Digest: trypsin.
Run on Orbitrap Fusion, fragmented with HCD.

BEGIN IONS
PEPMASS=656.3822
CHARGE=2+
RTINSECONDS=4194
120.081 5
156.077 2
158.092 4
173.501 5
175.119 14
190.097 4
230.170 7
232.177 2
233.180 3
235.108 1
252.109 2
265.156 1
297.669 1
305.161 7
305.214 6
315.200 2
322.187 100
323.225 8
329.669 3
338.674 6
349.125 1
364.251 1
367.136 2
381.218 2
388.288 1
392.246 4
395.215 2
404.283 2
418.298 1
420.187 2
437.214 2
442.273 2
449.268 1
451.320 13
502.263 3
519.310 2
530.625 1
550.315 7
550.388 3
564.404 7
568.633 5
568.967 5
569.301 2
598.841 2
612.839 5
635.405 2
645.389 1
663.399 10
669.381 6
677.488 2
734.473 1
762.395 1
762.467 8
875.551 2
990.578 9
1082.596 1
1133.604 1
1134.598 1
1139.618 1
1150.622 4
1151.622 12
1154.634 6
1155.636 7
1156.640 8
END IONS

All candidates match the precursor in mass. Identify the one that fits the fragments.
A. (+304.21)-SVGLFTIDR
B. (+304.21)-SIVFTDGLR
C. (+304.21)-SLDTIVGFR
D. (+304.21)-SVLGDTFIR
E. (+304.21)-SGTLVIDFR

E
Matched b and y ions: 2 for A, 2 for B, 4 for C, 2 for D and 10 for E.

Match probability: 99%
Annotation: 175.119: y1+ | 322.187: y2+ | 437.214: y3+ | 392.246: b1+ | 449.268: b2+ | 550.315: b3+ | 663.399: b4+ | 762.467: b5+ | 875.551: b6+ | 990.578: b7+ | 158.092: y1-NH3+ | 305.161: y2-NH3+ | 420.187: y3-NH3+ | 645.389: b4-H2O+ | 364.251: a1+ | 635.405: a4+ | 734.473: a5+ | 120.081: immonium F | 305.214: whole tag